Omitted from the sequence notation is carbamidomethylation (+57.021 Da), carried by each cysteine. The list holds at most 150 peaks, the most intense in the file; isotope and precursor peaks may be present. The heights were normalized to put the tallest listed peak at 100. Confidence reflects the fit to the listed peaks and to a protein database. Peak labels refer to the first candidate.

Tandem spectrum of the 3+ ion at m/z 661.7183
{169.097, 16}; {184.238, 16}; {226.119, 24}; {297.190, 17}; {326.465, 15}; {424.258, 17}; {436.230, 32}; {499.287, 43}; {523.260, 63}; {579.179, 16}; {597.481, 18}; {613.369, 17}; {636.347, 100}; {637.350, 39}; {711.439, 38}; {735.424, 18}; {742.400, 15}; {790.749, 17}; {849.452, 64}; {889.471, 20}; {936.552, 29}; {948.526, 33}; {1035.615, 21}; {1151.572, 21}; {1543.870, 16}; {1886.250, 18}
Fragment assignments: 169.097 PA internal, 226.119 PAG internal, 424.258 PAGVV internal, 436.230 y4, 523.260 y5, 636.347 y6, 637.350 y6 isotope, 711.439 b7, 849.452 y8, 936.552 b10, 948.526 y9, 1035.615 b11
Candidates: {"LVKEAGIPAGVVNVISGFGR": 0.90}
PTMs: none; Chemical formula: C90H151N25O25; Theoretical neutral mass: 1982.1313 Da; Mass error: +0.9 ppm; Measured neutral mass: 1982.133 Da; Order not fixed by the main ion series: L1-I7, P8-G10, N13-V14, G17-R20

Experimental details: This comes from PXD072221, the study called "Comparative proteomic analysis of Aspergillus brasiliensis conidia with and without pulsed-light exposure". The sample originates from Aspergillus brasiliensis CBS 101740. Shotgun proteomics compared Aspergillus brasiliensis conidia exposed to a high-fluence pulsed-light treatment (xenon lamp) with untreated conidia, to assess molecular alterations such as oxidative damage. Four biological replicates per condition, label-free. Sample details: strain: CBS 101740; material: conidia; treatment: pulsed light; dose: 1.24 J/cm2. enzyme=trypsin. Recorded on Q Exactive HF.